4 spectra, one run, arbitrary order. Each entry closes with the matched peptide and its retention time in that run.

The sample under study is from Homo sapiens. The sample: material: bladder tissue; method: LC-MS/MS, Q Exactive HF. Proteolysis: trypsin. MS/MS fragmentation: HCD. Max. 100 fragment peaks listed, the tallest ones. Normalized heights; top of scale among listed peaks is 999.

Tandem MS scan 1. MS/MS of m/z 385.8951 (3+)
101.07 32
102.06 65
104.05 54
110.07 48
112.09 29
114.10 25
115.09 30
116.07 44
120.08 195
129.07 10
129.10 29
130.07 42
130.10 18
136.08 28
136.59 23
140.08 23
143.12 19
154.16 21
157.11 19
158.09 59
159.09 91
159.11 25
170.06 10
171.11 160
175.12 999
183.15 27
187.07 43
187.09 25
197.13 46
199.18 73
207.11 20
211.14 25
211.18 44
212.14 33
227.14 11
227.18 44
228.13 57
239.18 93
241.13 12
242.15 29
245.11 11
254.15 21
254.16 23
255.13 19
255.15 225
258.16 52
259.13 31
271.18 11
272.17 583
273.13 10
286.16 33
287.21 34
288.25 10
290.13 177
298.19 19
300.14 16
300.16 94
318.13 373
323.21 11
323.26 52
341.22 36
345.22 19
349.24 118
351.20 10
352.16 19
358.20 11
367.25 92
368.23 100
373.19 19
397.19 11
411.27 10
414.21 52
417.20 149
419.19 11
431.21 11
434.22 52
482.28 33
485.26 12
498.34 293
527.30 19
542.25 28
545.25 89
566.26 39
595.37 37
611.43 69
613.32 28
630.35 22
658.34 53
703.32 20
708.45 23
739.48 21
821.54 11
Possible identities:
- MWVQLLIPR - 0.99
Ion assignments: imm(Q) = 101.07, imm(M) = 104.05, imm(R-NH3) = 112.09, y_2++ = 136.59, y_1-H2O+ = 157.11, y_1-NH3+ = 158.09, imm(W) = 159.09, y_1+ = 175.12, int(IP-CO) = 183.15, int(LL-CO) = 199.18, int(IP) = 211.14, int(LL) = 227.18, int(VQ) = 228.13, int(QL) = 242.15, y_2-H2O+ = 254.16, y_2-NH3+ = 255.15, int(WV-CO) = 258.16, y_2+ = 272.17, int(WV) = 286.16, a_2+ = 290.13, b_2+ = 318.13, int(VQL) = 341.22, y_3-H2O+ = 367.25, y_3-NH3+ = 368.23, int(WVQ) = 414.21, b_3+ = 417.20, y_4+ = 498.34, int(WVQL) = 527.30, b_4+ = 545.25, y_5+ = 611.43, a_5+ = 630.35, b_5+ = 658.34, y_6+ = 739.48
Elution time: 96.4 minutes

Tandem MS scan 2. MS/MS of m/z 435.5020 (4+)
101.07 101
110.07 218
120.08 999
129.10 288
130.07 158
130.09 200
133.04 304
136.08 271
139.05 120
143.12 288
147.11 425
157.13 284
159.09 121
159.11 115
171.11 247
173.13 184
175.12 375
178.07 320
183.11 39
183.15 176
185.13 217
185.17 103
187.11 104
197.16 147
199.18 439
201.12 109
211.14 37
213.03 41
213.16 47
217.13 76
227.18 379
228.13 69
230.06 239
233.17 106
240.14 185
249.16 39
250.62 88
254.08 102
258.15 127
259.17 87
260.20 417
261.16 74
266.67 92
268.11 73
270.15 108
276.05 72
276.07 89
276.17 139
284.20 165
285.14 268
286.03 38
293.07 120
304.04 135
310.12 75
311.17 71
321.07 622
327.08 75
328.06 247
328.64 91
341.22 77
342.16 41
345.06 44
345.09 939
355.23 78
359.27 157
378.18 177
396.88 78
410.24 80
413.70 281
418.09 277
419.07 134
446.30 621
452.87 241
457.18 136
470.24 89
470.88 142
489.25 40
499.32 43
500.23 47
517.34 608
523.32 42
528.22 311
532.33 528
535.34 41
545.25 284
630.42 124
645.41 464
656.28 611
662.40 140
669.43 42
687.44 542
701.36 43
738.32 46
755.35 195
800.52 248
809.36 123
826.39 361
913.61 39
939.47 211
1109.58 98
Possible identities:
- FHGDAQVALLGLASVIK - 0.99
Ion assignments: imm(Q) = 101.07, imm(H) = 110.07, imm(F) = 120.08, y_1-H2O+ = 129.10, y_1-NH3+ = 130.09, y_1+ = 147.11, int(ASV-H2O) = 240.14, int(ASV) = 258.15, y_5++ = 259.17, y_2+ = 260.20, int(VAL) = 284.20, b_2+ = 285.14, int(HGD) = 310.12, b_6++ = 328.64, b_3+ = 342.16, int(ALLG) = 355.23, y_3+ = 359.27, b_7++ = 378.18, b_8++ = 413.70, y_4+ = 446.30, b_4+ = 457.18, b_9++ = 470.24, y_5-H2O+ = 499.32, a_5+ = 500.23, y_5+ = 517.34, b_5+ = 528.22, y_6+ = 630.42, b_6+ = 656.28, y_7-H2O+ = 669.43, y_7+ = 687.44, b_7-NH3+ = 738.32, b_7+ = 755.35, y_8+ = 800.52, b_8-NH3+ = 809.36, b_8+ = 826.39, y_9+ = 913.61, b_9+ = 939.47, b_11+ = 1109.58
Elution time: 93.2 minutes

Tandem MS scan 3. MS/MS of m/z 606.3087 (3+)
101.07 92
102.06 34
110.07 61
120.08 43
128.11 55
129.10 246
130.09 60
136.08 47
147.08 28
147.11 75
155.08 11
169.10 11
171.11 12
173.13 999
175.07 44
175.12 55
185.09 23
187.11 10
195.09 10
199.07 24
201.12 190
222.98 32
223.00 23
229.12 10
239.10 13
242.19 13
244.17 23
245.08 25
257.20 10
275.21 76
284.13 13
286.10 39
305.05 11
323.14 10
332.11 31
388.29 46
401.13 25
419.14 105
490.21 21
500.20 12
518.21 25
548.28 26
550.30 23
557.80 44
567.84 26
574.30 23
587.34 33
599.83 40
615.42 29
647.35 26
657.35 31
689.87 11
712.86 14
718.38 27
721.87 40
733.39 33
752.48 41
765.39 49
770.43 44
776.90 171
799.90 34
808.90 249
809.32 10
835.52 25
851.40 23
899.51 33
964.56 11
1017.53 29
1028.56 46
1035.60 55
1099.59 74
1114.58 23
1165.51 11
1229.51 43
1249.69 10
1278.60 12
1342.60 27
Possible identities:
- TVSSEDVAEM[Oxidation]HNILKK - 0.99
Ion assignments: imm(E) = 102.06, imm(H) = 110.07, y_1-H2O+ = 129.10, y_1-NH3+ = 130.09, int(SS-CO) = 147.08, y_1+ = 147.11, int(VS-H2O) = 169.10, int(VA) = 171.11, a_2+ = 173.13, int(SS) = 175.07, int(VS) = 187.11, b_2+ = 201.12, int(LK) = 242.19, int(ED) = 245.08, y_2-H2O+ = 257.20, y_2+ = 275.21, int(SED) = 332.11, y_3+ = 388.29, int(SSED) = 419.14, y_9++ = 550.30, y_10-CH4SO++ = 567.84, y_10++ = 599.83, y_5+ = 615.42, y_11++ = 657.35, y_12-CH4SO++ = 689.87, y_12-H2O++ = 712.86, y_12++ = 721.87, y_13-CH4SO++ = 733.39, y_6+ = 752.48, y_13++ = 765.39, y_14-CH4SO++ = 776.90, y_14-H2O++ = 799.90, y_14++ = 808.90, y_7-CH4SO+ = 835.52, y_7+ = 899.51, y_8-CH4SO+ = 964.56, y_8+ = 1028.56, y_9-CH4SO+ = 1035.60, y_9+ = 1099.59, y_11-CH4SO+ = 1249.69
Elution time: 35.0 minutes

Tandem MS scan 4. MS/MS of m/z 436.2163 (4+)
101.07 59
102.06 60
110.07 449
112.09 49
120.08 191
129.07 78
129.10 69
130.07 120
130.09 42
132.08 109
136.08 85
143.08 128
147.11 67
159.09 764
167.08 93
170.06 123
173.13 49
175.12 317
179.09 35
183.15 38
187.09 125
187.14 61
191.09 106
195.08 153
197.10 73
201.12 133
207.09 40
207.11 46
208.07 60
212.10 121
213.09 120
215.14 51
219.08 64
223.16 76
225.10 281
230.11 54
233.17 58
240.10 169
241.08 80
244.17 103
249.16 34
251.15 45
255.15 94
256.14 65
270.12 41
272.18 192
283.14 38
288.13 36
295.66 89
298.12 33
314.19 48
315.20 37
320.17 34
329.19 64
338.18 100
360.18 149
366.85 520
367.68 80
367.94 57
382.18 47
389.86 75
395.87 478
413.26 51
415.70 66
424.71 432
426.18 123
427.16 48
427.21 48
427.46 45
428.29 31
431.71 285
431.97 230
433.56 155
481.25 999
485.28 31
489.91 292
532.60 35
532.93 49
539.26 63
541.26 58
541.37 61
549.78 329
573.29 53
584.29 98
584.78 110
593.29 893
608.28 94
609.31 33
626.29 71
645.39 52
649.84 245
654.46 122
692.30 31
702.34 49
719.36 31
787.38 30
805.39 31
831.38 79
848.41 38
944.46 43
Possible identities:
- QEWISHIEEC[Carbamidomethyl]VRR - 0.99
Ion assignments: a_1+ = 101.07, imm(E) = 102.06, imm(H) = 110.07, imm(R-NH3) = 112.09, imm(W) = 159.09, int(IS-CO) = 173.13, y_1+ = 175.12, int(SH-CO) = 197.10, int(IS) = 201.12, int(SH-H2O) = 207.09, int(HI-CO) = 223.16, int(SH) = 225.10, a_2+ = 230.11, b_2-H2O+ = 240.10, b_2-NH3+ = 241.08, int(HI) = 251.15, y_4++ = 295.66, y_2-NH3+ = 314.19, int(ISH-H2O) = 320.17, int(ISH) = 338.18, y_5++ = 360.18, y_8+++ = 366.85, b_6-H2O++ = 382.18, y_9+++ = 395.87, y_3-NH3+ = 413.26, y_6-H2O++ = 415.70, y_6++ = 424.71, b_3-H2O+ = 426.18, b_3-NH3+ = 427.16, prec-H2O++++ = 431.71, prec-NH3++++ = 431.97, y_10+++ = 433.56, y_7++ = 481.25, b_4-H2O+ = 539.26, y_8-NH3++ = 541.26, y_8++ = 549.78, y_4-NH3+ = 573.29, y_9-H2O++ = 584.29, y_9-NH3++ = 584.78, y_9++ = 593.29, b_5-H2O+ = 626.29, y_10++ = 649.84, y_5-NH3+ = 702.34, y_5+ = 719.36, y_6-NH3+ = 831.38, y_6+ = 848.41, y_7-NH3+ = 944.46
Elution time: 57.3 minutes